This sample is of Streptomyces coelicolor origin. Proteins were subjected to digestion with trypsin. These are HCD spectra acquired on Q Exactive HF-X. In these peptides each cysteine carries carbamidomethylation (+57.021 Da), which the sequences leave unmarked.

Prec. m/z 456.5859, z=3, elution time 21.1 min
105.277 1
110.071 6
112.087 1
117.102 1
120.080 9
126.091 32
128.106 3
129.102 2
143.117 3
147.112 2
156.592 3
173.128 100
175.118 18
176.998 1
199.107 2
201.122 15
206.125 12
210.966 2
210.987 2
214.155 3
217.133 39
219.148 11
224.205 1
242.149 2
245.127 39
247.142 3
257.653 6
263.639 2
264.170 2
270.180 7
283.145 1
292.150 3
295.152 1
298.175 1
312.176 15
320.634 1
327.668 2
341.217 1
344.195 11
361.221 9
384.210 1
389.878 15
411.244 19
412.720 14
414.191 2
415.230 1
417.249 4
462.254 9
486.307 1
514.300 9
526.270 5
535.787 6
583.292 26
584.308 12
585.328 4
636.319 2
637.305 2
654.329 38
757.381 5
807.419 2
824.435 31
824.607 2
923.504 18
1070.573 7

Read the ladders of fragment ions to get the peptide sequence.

The precursor ion (m/z 456.5859, charge 3+) has a neutral mass of 1366.736 Da.

y series read C-terminus first; origin at water plus a proton (19.018):
y1 175.118: +156.100 = R
y2 312.176: +137.058 = H
y3 411.244: +99.068 = V
y4 526.270: +115.026 = D
y5 583.292: +57.022 = G
y6 654.329: +71.037 = A
y? 824.435: +170.106 = a gap consistent with A + V, or G + L/I
y? 923.504: +99.069 = V
y? 1070.573: +147.069 = F
Whole peptide (MH+) minus the last y ion: 297.17 = an open gap

Series: b; read from: N-terminus; start: a proton (1.007):
b2 201.122: +200.115 = a gap consistent with L/I + S, or T + V
b3 298.175: +97.053 = P

Sequence with mass gaps: [gap 200.115]PFV[gap 170.106]AGDVHR.

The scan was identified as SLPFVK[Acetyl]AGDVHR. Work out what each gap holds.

200.115 = SL (calculated 200.116)
170.106 = K[Acetyl] (calculated 170.106)
Its calculated mass is 1366.736 Da, and the precursor gives 1366.736.

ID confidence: 99%
Peak annotations: immonium H 110.07, immonium R-17 112.09, immonium F 120.08, immonium K(ac)-17 126.09, immonium K(ac) 143.12, y2^2+ 156.59, a2 173.13, y1 175.12, b2 201.12, y3^2+ 206.13, internal K[Acetyl]A-28 214.16, internal PF-28 217.13, internal FV-28 219.15, internal K[Acetyl]A 242.15, internal PF 245.13, internal FV 247.14, y4^2+ 263.64, a3 270.18, y5-18^2+ 283.15, y5^2+ 292.15, y2-17 295.15, b3 298.18, y2 312.18, y6^2+ 327.67, internal VK[Acetyl]A 341.22, internal PFV 344.20, y10^3+ 389.88, y3 411.24, y7^2+ 412.72, internal FVK[Acetyl] 417.25, y8^2+ 462.25, internal PFVK[Acetyl] 514.30, y4 526.27, y9^2+ 535.79, y5 583.29, y6-18 636.32, y6-17 637.31, y6 654.33, y7 824.44, y8 923.50, y9 1070.57